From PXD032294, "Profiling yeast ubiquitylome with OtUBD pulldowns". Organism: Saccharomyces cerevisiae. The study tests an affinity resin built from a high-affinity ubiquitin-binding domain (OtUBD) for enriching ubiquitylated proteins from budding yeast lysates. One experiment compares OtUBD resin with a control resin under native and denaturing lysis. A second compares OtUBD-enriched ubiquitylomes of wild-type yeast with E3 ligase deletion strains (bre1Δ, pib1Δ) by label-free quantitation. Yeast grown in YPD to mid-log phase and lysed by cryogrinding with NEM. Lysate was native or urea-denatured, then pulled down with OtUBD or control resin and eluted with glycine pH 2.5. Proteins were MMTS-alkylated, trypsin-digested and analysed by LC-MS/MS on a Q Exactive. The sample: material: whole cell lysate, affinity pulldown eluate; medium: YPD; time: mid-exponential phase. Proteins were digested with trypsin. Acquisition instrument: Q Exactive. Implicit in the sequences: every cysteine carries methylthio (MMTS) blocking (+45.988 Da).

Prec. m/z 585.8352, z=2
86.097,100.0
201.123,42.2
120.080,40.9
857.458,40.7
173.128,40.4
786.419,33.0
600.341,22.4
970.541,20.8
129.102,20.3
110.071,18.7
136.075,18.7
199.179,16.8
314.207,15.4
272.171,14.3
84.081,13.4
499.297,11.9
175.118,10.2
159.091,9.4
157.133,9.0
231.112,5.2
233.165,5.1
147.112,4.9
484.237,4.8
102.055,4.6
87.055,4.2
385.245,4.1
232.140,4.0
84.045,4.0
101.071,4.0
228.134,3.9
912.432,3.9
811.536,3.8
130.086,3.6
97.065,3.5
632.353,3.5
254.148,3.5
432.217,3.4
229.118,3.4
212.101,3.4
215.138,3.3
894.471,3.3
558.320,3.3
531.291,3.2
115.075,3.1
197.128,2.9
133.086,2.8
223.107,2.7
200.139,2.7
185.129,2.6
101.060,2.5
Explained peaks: 175.118 y1 +R; 272.171 y2 +P; 499.297 y4 +NI; 600.341 y5 +T; 857.458 y7 +AW; 970.541 y8 +L; 201.123 b2 +SL; 314.207 b3 +L; 385.245 b4 +A; 786.419 b7 +WTN; 173.128 a2; 157.133 LA-CO internal; 185.129 LA internal; 200.139 NI-CO internal; 228.134 NI internal; 86.097 L/I immonium; 87.055 N immonium; 159.091 W immonium
First choice: SLLAWTNIPR
Reliability: 0.80
Lower-ranked matches: SLLAWTNLPR (0.20)
Observed mass: 1169.656 Da